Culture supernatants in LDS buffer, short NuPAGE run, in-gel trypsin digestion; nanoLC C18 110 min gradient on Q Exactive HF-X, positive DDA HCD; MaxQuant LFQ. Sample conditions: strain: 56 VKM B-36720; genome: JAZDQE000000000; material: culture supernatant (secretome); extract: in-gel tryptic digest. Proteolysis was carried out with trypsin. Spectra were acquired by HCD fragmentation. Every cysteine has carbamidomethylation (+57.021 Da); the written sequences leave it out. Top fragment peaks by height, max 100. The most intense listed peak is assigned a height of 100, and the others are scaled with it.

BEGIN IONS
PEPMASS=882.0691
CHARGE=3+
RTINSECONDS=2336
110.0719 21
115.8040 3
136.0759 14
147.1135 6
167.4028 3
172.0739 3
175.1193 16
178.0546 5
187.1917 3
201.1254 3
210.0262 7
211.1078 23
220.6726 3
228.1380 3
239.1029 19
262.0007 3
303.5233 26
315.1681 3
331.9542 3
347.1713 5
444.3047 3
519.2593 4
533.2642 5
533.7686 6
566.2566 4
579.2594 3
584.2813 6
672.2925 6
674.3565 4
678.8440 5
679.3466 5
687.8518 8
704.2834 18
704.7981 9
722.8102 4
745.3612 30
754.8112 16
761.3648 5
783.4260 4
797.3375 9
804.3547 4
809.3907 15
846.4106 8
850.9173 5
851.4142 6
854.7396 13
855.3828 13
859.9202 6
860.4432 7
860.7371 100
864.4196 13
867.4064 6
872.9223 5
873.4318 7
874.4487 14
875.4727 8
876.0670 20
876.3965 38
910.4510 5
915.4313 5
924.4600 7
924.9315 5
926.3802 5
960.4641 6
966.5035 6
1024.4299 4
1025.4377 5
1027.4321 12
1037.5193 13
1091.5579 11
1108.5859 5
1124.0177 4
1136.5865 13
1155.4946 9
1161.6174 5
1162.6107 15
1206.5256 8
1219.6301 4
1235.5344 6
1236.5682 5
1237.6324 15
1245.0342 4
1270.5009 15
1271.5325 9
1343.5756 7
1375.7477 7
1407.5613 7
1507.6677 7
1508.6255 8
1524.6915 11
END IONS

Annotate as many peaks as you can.
175.12 is y1 +R | 347.17 is y3 +GD | 579.26 is y5 +TM | 797.34 is y7 +AM[+15.9949] | 926.38 is y8 +E | 1027.43 is y9 +T | 1155.49 is y10 +Q | 1270.50 is y11 +D | 1407.56 is y12 +H | 704.28 is y12^2 | 1508.63 is y13 +T | 754.81 is y13^2 | 804.35 is y14^2 +V | 761.36 is b6 | 874.45 is b7 +I | 1037.52 is b8 +Y | 519.26 is b8^2 | 1136.59 is b9 +V | 1237.63 is b10 +T | 687.85 is b11^2 +H | 745.36 is b12^2 +D | 809.39 is b13^2 +Q | 859.92 is b14^2 +T | 1235.53 is b21^2 | 1343.58 is y12-CH4SO | 672.29 is y12-CH4SO^2 | 722.81 is y13-CH4SO^2 | 1219.63 is b10-H2O | 678.84 is b11-H2O^2 | 679.35 is b11-NH3^2 | 850.92 is b14-H2O^2 | 851.41 is b14-NH3^2 | 915.43 is b15-H2O^2 | 1108.59 is a9 | 860.74 is p-CH4SO^3 | 876.07 is p-H2O^3 | 876.40 is p-NH3^3 | 201.13 is int(VT) | 110.07 is imm. H | 136.08 is imm. Y

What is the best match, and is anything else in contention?
RLETTCIYVTHDQTEAM[+15.9949]TMGDR
Certainty: strong
Other contenders: RLETTCIYVTHDQTEAMTM[+15.9949]GDR, very weak

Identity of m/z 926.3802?
For m/z 926.3802, the assignment is y8: the last 8 residues (EAMTMGDR), charge 1+.

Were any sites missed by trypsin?
After R1; 1 in total.

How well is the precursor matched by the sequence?
By calculation the m/z is 882.0649, which means an error of +4.8 ppm.